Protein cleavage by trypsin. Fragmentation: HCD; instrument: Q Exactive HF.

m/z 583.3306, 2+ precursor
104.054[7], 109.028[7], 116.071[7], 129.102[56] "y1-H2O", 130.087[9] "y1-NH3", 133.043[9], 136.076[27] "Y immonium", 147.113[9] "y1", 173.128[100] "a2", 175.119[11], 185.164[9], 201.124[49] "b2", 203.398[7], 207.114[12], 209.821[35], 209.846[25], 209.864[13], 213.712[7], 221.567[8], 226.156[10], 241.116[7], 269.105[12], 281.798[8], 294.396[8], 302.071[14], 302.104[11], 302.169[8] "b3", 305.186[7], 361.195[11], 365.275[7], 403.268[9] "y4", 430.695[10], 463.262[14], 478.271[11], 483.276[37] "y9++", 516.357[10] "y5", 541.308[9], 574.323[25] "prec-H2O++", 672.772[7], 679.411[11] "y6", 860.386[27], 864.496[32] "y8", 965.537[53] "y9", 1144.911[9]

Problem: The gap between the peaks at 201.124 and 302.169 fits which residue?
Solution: Between the peaks lies a gap of 101.045, matching threonine (T), for which the residue mass is 101.048.

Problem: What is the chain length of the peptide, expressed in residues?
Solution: It has 11 residues.

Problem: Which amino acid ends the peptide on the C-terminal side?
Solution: That is lysine (K).

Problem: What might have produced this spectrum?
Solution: SLTGQYLAGKK, probability 99%

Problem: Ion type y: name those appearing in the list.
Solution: y1, y4, y5, y6, y8 and y9.

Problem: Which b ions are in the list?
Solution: b2 and b3.

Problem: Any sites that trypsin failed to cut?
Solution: 1, C-terminal to K10.

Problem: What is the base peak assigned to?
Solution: You are looking at a2 at m/z 173.128, which corresponds to the first 2 residues (SL), charge 1+, minus CO.